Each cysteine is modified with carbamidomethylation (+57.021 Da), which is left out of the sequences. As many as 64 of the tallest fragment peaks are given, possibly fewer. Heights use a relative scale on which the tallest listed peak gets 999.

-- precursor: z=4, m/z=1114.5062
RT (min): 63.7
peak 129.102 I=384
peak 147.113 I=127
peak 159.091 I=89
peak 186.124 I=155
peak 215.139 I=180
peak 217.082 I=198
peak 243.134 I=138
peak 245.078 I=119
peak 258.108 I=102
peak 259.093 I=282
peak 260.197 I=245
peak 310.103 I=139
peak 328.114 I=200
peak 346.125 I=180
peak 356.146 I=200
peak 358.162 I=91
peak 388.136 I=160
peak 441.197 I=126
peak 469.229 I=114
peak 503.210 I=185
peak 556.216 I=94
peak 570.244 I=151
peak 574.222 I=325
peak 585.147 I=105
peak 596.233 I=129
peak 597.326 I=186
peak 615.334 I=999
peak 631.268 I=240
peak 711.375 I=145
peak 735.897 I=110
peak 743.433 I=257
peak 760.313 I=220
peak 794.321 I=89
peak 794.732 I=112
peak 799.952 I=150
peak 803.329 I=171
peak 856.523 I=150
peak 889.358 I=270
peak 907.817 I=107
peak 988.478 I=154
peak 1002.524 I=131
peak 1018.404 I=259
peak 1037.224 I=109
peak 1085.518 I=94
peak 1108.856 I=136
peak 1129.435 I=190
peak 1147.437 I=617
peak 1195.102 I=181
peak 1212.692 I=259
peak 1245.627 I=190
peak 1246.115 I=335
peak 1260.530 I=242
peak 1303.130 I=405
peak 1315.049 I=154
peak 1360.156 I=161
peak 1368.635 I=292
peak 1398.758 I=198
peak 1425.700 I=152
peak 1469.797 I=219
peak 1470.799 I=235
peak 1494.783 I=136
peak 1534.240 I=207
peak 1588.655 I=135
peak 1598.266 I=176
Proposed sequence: DSGKDQEEEEIEDTLMDTEEQEEFKAADVEQLKPEEIK at M+1
Certainty: 0.85
Runners-up: DSGKDQEEEEIEDTLMDTEEQ[Deamidated]EEFKAADVEQLKPEEIK (confidence 0.05)
Bonds covered: 20 of 37
Protein: Midasin (MDN1, Q9NU22)
Residues: 5176-5213
Measured neutral mass: 4453.996 Da (M+1 peak)
Residues the ladder does not order: D1-D5, E12-T14, E19-K25, A27-D28, V29-Q31, P34-E36
Labelled peaks, taking the likeliest candidate: y1-H2O (129.102); y1 (147.113); internal GK (186.124); internal TL (215.139); internal DT (217.082); internal EI (243.134); internal ED (245.078); internal QE (258.108); internal EE (259.093); y2 (260.197); internal EDT-H2O (328.114); internal EDT (346.125); internal PEE (356.146); internal IED (358.162); internal EEE (388.136); internal PEEI (469.229); b5 (503.210); b10 2+ (574.222); y5-H2O (597.326); y5 (615.334); b6 (631.268); y6 (743.433); b7 (760.313); b14-H2O 2+ (794.321); b14 2+ (803.329); y7 (856.523); b8 (889.358); b9 (1018.404); b10-H2O (1129.435); b10 (1147.437); y20 2+ (1195.102); y10 (1212.692); y21 2+ (1245.627); b11 (1260.530); y22 2+ (1303.130); y23-NH3 2+ (1360.156); y23 2+ (1368.635); y12 (1398.758); y13 (1469.797); y13 iso1 (1470.799)

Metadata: The sample was sourced from Homo sapiens. Recorded for this sample: clinical group: histologically normal; time: fetal; material: ovary; extract: basic reversed-phase peptide fractionation; method: basic reversed-phase fractionation, LTQ Orbitrap Elite; fraction: 22. The protease used was trypsin. How were the ions fragmented? By HCD.